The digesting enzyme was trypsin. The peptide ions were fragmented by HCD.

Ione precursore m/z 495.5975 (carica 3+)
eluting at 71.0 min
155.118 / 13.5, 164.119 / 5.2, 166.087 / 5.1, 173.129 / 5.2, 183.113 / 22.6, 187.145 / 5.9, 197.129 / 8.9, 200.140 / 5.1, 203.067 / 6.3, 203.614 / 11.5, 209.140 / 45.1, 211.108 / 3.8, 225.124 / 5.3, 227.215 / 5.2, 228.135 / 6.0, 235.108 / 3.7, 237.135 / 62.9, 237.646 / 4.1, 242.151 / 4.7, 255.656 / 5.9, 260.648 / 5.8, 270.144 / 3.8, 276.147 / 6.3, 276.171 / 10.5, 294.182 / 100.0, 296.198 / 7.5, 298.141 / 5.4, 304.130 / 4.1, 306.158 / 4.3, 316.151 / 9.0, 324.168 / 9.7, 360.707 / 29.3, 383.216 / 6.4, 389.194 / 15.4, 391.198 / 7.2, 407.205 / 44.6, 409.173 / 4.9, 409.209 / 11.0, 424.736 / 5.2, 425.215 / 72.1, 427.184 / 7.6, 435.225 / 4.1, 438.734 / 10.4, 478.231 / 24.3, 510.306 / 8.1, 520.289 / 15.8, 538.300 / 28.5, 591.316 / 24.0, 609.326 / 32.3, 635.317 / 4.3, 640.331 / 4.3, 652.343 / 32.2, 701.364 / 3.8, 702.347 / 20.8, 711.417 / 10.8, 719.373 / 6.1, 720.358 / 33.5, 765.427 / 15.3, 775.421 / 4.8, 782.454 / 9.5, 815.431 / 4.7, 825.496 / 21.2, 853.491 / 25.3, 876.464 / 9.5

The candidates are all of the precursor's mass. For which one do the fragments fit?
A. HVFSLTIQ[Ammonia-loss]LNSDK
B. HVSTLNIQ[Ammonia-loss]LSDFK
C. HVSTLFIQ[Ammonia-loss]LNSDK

Answer: B
Count the b and y ions that match: 1 for A, 13 for B and 4 for C.

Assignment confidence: 0.90
Marked peaks: 197.129 [int(IQ[Ammonia-loss]-CO)]; 200.140 [int(LN-CO)]; 203.067 [int(SD)]; 209.140 [a2]; 225.124 [int(IQ[Ammonia-loss])]; 228.135 [int(LN)]; 237.135 [b2]; 260.648 [b5-H2O^2+]; 276.171 [y2-H2O]; 294.182 [y2]; 298.141 [int(LSD-H2O)]; 306.158 [b3-H2O]; 316.151 [int(LSD)]; 324.168 [b3]; 383.216 [b7^2+]; 391.198 [y3-H2O]; 407.205 [b4-H2O]; 409.209 [y3]; 425.215 [b4]; 427.184 [int(Q[Ammonia-loss]LSD)]; 438.734 [b8^2+]; 478.231 [y4-H2O]; 510.306 [a5]; 520.289 [b5-H2O]; 538.300 [b5]; 591.316 [y5-H2O]; 609.326 [y5]; 635.317 [b6-NH3]; 652.343 [b6]; 702.347 [y6-H2O]; 720.358 [y6]; 765.427 [b7]; 815.431 [y7-H2O]; 876.464 [b8]